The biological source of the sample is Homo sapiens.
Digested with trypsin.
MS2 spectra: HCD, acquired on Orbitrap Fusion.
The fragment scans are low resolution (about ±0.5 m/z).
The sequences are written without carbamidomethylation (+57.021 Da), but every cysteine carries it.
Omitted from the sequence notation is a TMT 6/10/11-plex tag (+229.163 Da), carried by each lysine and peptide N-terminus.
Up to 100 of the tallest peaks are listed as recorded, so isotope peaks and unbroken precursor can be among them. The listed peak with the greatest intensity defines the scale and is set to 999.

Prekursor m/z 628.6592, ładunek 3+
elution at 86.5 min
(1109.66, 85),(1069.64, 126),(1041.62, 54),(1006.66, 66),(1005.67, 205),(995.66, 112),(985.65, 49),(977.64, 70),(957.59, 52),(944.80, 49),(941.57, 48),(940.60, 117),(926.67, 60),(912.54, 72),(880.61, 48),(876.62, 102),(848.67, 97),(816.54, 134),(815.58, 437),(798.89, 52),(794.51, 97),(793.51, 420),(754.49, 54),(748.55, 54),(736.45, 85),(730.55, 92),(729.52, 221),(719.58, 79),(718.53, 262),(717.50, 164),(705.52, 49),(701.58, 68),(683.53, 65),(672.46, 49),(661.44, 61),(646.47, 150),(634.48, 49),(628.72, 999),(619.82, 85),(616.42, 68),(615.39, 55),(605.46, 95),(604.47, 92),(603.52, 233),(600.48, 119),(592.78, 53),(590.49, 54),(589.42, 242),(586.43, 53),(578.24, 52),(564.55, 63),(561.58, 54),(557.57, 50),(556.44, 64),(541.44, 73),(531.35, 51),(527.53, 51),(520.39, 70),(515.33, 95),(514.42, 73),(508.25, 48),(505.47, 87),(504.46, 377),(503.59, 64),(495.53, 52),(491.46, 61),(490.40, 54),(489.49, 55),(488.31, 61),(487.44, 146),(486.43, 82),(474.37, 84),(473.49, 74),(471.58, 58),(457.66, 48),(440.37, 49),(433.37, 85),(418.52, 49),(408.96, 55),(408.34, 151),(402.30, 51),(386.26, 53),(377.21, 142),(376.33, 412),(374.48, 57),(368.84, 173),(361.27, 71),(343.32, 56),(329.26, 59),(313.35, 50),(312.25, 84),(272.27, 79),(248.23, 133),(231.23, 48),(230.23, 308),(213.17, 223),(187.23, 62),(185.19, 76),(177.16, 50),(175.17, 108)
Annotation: [(376.33, "y1 +K"), (504.46, "y2 +Q"), (603.52, "y3 +V"), (718.53, "y4 +D"), (815.58, "y5 +P"), (408.34, "y5(2+)"), (361.27, "b1 +M"), (474.37, "b2 +I"), (589.42, "b3 +D"), (736.45, "b4 +M[Oxidation]"), (793.51, "b5 +G"), (940.60, "b6 +F"), (1069.64, "b7 +E"), (486.43, "y2-H2O"), (487.44, "y2-NH3"), (586.43, "y3-NH3"), (377.21, "y1 13C"), (488.31, "y2-NH3 13C"), (505.47, "y2 13C"), (590.49, "b3 13C"), (604.47, "y3 13C"), (719.58, "y4 13C"), (794.51, "b5 13C"), (816.54, "y5 13C"), (941.57, "b6 13C")]
Proposed sequence: MIDM[Oxidation]GFEPDVQK (confidence 0.85); M[Oxidation]IDMGFEPDVQK (confidence 0.10)
Molecular formula: C77[13C]8H136N16[15N]2O25S2
Theoretical neutral mass: 1882.9575 Da
Precursor mass error: -0.9 ppm
Intensity explained: 37%
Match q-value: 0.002
Protein match: Probable ATP-dependent RNA helicase DDX23 (DDX23, Q9BUQ8)
Neutral mass: 1882.956 Da
Residues whose order the peaks leave open: none